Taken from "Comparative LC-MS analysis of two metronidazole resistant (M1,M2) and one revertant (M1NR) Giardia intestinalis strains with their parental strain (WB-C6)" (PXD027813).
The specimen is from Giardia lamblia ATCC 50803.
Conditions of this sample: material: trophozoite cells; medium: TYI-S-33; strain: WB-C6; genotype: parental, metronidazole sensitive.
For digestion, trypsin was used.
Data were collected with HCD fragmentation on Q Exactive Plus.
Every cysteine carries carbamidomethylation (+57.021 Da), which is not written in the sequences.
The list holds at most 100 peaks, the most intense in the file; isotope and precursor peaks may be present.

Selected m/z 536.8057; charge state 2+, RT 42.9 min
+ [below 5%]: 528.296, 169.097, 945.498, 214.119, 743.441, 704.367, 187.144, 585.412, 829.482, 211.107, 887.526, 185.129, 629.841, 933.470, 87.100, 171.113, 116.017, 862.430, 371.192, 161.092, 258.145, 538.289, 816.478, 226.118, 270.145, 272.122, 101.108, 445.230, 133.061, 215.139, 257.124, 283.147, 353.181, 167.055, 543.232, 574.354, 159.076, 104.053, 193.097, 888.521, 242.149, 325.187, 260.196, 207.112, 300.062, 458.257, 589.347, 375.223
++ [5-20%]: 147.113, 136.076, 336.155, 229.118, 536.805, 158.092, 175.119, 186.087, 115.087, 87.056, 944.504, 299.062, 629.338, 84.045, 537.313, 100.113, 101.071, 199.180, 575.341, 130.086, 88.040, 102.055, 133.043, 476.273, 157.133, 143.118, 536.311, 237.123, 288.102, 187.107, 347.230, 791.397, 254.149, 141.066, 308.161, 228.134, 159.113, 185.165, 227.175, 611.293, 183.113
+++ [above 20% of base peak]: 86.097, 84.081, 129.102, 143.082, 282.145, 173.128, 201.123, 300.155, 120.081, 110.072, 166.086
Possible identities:
- NAAEIVQISK, outside chance
- KDEDIALLR, outside chance
The evidence is split between these peptides.
Fragment assignments, taking the likeliest candidate:
- 86.097: imm(L/I)
- 84.081: imm(K-NH3)
- 129.102: y(1)-H2O
- 147.113: y(1)
- 536.805: precursor^2
- 158.092: a(2)
- 186.087: b(2)
- 87.056: a(1)
- 84.045: imm(E-H2O)
- 101.071: imm(Q)
- 130.086: y(1)-NH3
- 102.055: imm(E)
- 347.230: y(3)
- 528.296: precursor-NH3^2
- 887.526: y(8)
- 87.100: imm(L/I)+i
- 816.478: y(7)
- 272.122: internal AAE
- 101.108: imm(K)
- 257.124: b(3)
- 574.354: y(5)
- 458.257: y(4)-NH3